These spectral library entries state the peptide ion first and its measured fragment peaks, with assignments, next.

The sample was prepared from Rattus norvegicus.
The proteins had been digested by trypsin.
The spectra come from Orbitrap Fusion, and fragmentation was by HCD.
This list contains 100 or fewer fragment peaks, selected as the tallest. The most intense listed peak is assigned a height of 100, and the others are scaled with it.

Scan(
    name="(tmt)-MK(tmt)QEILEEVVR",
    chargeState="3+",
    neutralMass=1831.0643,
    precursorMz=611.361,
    peakList={1523.83: 8.4, 1521.84: 10.3, 1517.82: 14.0, 1515.82: 11.7, 1114.61: (12.1, "y9"), 1108.55: 35.2, 1107.55: 5.3, 1080.56: 28.5, 1079.56: 4.6, 986.55: (11.3, "y8"), 979.51: 27.0, 978.51: 8.3, 961.50: 10.2, 951.52: 4.6, 922.49: 11.3, 904.48: 7.6, 894.50: 4.3, 857.51: (14.9, "y7"), 837.98: 59.0, 837.48: 48.5, 828.96: 6.6, 821.44: 39.4, 820.44: 20.4, 813.54: 8.1, 801.96: 11.7, 793.45: 26.3, 792.45: 13.2, 779.95: (10.9, "b9(2+)"), 744.43: (19.4, "y6"), 736.44: (17.3, "y10(2+)"), 733.41: 10.3, 730.42: (77.3, "b8(2+)"), 716.42: 13.5, 699.43: 5.4, 675.42: 4.6, 674.38: 100.0, 673.37: 97.8, 665.89: (65.4, "b7(2+)"), 655.36: 5.8, 651.90: 10.8, 651.40: 7.8, 646.38: 27.2, 645.38: 25.0, 631.34: (12.7, "y5"), 605.69: (5.9, "parent-NH3(3+)"), 602.34: 39.2, 601.37: (41.3, "b6(2+)"), 593.31: 20.7, 587.38: 6.7, 546.38: 11.9, 545.31: 76.6, 544.83: (48.8, "b5(2+)"), 544.33: 4.7, 530.83: 14.0, 506.28: 5.7, 504.34: 10.0, 502.30: (17.8, "y4"), 488.29: (66.7, "b4(2+)"), 487.79: 6.3, 487.31: 4.4, 475.34: 4.8, 474.29: 27.0, 467.26: 8.8, 461.75: 6.4, 455.80: 11.4, 452.74: 11.6, 452.24: 5.9, 448.30: 8.5, 447.31: 8.0, 443.74: 4.7, 430.29: 23.3, 423.77: (10.5, "b3(2+)"), 409.77: 9.8, 386.26: 5.4, 376.28: 31.5, 373.26: (16.7, "y3"), 361.21: (8.7, "b1"), 359.74: (9.1, "b2(2+)"), 345.74: 8.5, 333.22: (7.9, "a1"), 329.24: 28.7, 301.24: 14.6, 288.12: 6.6, 257.16: (12.7, "y2-NH3"), 249.12: 4.9, 248.18: 5.1, 243.13: 9.1, 231.11: 17.3, 230.17: (80.3, "whole tag"), 197.13: 5.2, 188.16: 4.9, 187.07: 13.0, 186.15: 5.2, 176.16: 5.2, 175.12: (46.1, "y1"), 170.04: 10.8, 159.08: 11.7, 158.09: (8.5, "y1-NH3"), 141.07: 4.4, 120.08: 81.2}
)
Assignment confidence: very strong, 99%

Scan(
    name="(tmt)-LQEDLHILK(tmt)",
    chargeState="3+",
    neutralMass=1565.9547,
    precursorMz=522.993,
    peakList={965.53: (2.7, "b6"), 937.53: (1.8, "a6"), 855.36: 1.2, 832.40: 1.2, 828.47: (41.2, "b5"), 827.46: 1.5, 800.47: (7.7, "a5"), 776.35: 7.0, 758.34: 2.2, 753.40: 1.1, 748.37: 2.8, 739.50: (4.6, "y4"), 730.36: 2.2, 715.38: (100.0, "b4"), 714.38: 4.0, 705.41: 2.5, 698.36: (1.1, "b4-NH3"), 661.33: 9.8, 643.40: 4.9, 634.37: 1.6, 627.33: 1.5, 617.42: 5.2, 617.38: 1.8, 612.43: 1.1, 606.34: 1.3, 602.44: (38.1, "y3"), 601.44: 1.0, 600.39: 2.6, 600.36: (7.6, "b3"), 586.34: 1.0, 583.33: (1.1, "b3-NH3"), 572.40: 4.4, 572.36: (2.4, "a3"), 563.33: 1.5, 560.28: 10.5, 556.30: 1.3, 532.29: 1.1, 489.36: (63.7, "y2"), 489.24: 13.0, 488.36: 2.1, 487.31: 9.8, 483.27: (7.6, "b6(2+)"), 472.22: 1.7, 471.31: (11.6, "b2"), 469.27: 6.5, 460.26: 2.7, 459.31: 4.7, 455.19: 1.9, 445.26: 1.0, 443.32: (2.5, "a2"), 432.22: 1.5, 415.19: 1.1, 376.28: (37.4, "y1"), 375.27: 1.2, 370.26: (5.3, "y4(2+)"), 364.23: (2.7, "internal LHI"), 360.28: 1.6, 359.25: (3.4, "y1-NH3"), 346.22: 1.5, 343.25: (15.1, "b1"), 331.25: 2.1, 315.26: (7.3, "a1"), 304.16: 1.6, 287.14: 1.8, 278.19: 1.5, 271.07: 2.5, 270.11: 1.1, 269.12: 2.1, 251.15: (13.2, "internal LH"), 248.18: 2.6, 246.17: 1.2, 243.08: 2.2, 241.08: 1.3, 234.12: 3.4, 230.17: (29.0, "whole tag"), 223.16: (11.8, "internal LH-CO"), 199.07: 1.5, 191.08: 3.8, 188.16: 1.4, 186.15: 1.0, 185.16: 2.8, 178.13: 2.3, 176.16: 1.4, 175.13: 1.0, 175.12: 8.1, 174.05: 5.1, 173.15: 1.6, 173.13: 1.2, 166.06: 1.9, 163.09: 1.2, 158.09: 1.8, 146.06: 7.0, 145.10: 1.0, 136.08: 1.1, 120.08: 6.4, 120.04: 2.5}
)
Assignment confidence: very strong, 99%

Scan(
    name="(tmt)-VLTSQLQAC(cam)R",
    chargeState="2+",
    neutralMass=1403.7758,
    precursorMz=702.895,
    peakList={1250.66: 31.0, 1249.67: 27.4, 1247.66: 37.1, 1246.66: 34.0, 1232.64: 5.5, 1229.64: 4.7, 1205.64: 2.5, 1203.63: 3.1, 1202.64: 2.0, 1175.62: 16.3, 1155.65: 2.3, 1076.55: (46.9, "y9"), 1070.64: (3.7, "b8"), 1059.52: (2.2, "y9-NH3"), 1058.54: (2.7, "y9-H2O"), 999.60: (12.2, "b7"), 971.61: (3.6, "a7"), 963.47: (22.4, "y8"), 946.44: (2.0, "y8-NH3"), 919.44: 3.0, 888.57: 3.9, 871.55: (14.9, "b6"), 862.42: (14.7, "y7"), 843.55: (4.4, "a6"), 775.39: (5.7, "y6"), 758.46: (41.7, "b5"), 740.45: (11.3, "b5-H2O"), 730.47: (12.8, "a5"), 712.46: 2.1, 694.38: (3.0, "parent-NH3(2+)"), 693.89: (2.5, "parent-H2O(2+)"), 680.88: 3.4, 671.37: 2.0, 647.43: 11.2, 647.33: (7.6, "y5"), 630.40: (15.9, "b4"), 630.30: (2.8, "y5-NH3"), 612.39: (9.5, "b4-H2O"), 602.41: (2.7, "a4"), 543.37: (22.2, "b3"), 543.31: 3.3, 534.25: (8.4, "y4"), 528.28: 2.2, 525.36: (5.1, "b3-H2O"), 517.22: (5.0, "y4-NH3"), 515.38: (2.8, "a3"), 515.32: 2.0, 499.34: 2.7, 499.21: 2.0, 490.32: 2.8, 457.24: (2.6, "internal SQLQ"), 442.32: (29.5, "b2"), 441.25: (2.0, "internal QLQA"), 440.22: 2.1, 430.23: (7.2, "internal LTSQ"), 414.33: (4.6, "a2"), 412.22: 6.0, 406.19: (9.6, "y3"), 389.16: (10.3, "y3-NH3"), 376.28: 2.5, 353.18: 2.8, 343.11: 4.2, 335.15: (5.9, "y2"), 329.24: (45.5, "b1"), 329.18: (5.3, "internal SQL"), 328.25: 3.7, 319.20: 2.0, 318.12: (18.8, "y2-NH3"), 317.15: (4.3, "internal TSQ"), 313.19: (2.6, "internal LQA"), 306.70: 2.5, 306.21: 2.2, 301.24: (42.2, "a1"), 301.10: 2.2, 299.13: (2.8, "internal TSQ-H2O"), 297.69: 2.7, 284.16: 3.3, 275.12: 3.6, 248.18: 7.9, 242.15: (5.5, "internal QL"), 232.07: (5.9, "internal AC(cam)"), 230.18: 4.9, 230.17: (100.0, "whole tag"), 227.11: 2.6, 225.12: 2.0, 216.10: (8.0, "internal SQ"), 215.14: (3.4, "internal LT"), 203.06: 4.1, 200.10: (2.0, "internal QA"), 198.09: (2.2, "internal SQ-H2O"), 197.13: (3.1, "internal LT-H2O"), 188.17: 2.1, 188.16: 6.7, 186.15: 5.1, 176.16: 3.6, 175.16: 2.0, 175.12: (25.8, "y1"), 173.15: 3.3, 158.09: (8.8, "y1-NH3"), 133.04: (5.6, "Imm-C(cam)")}
)
Assignment confidence: very strong, 99%